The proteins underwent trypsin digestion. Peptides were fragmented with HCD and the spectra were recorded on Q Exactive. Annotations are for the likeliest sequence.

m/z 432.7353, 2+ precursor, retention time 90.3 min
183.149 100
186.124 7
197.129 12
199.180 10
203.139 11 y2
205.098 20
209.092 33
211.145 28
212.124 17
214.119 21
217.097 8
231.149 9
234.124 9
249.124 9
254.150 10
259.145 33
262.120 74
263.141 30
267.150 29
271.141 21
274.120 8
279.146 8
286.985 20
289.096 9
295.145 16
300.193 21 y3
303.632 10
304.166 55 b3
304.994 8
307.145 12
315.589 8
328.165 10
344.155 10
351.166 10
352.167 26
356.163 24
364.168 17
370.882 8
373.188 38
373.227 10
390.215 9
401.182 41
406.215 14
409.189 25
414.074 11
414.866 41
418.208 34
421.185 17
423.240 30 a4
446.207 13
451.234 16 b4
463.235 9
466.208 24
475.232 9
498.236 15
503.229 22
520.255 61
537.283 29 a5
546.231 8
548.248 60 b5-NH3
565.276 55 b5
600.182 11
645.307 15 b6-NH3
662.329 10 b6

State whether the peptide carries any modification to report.
None.

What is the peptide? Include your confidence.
{"VGFFNPIA": 0.90}

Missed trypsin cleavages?
No missed cleavages.